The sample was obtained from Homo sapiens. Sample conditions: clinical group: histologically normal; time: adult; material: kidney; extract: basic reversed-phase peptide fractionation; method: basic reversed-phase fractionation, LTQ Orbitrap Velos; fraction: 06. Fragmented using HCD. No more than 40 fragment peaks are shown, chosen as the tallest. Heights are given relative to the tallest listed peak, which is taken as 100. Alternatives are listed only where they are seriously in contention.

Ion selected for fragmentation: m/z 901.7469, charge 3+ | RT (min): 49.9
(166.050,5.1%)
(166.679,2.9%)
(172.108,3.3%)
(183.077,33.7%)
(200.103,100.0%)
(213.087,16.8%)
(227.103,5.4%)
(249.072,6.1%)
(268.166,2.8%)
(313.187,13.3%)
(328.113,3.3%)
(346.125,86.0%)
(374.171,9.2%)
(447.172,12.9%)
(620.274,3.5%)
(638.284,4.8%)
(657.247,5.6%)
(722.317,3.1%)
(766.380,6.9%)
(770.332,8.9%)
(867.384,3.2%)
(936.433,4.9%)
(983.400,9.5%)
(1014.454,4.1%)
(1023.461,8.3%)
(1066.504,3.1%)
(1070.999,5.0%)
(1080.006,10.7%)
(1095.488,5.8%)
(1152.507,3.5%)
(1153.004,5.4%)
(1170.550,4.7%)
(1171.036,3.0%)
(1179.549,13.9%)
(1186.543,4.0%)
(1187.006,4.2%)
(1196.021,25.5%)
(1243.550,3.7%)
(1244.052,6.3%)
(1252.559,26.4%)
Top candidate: AQISDDTTHPISYYKPEFYTPDD 0.90
Chemical formula: C122H171N27O43
Calculated monoisotopic mass: 2702.2024 Da
Mass error: +6.1 ppm
Intensity explained: 80%
Observed mass: 2702.219 Da
Identified fragments:
mz,ion
172.108,a2
183.077,b2-NH3
200.103,b2
213.087,int. PD
227.103,int. PE
249.072,y2
313.187,b3
328.113,y3-H2O
346.125,y3
374.171,int. PEF
447.172,y4
638.284,int. PEFYT
936.433,y15 2+
983.400,y8
1152.507,y19 2+
1153.004,y19 2+ M+1
1170.550,b20-H2O 2+
1171.036,b20-NH3 2+
1187.006,y20-H2O 2+
1196.021,y20 2+
1243.550,y21-H2O 2+
1244.052,y21-NH3 2+
1252.559,y21 2+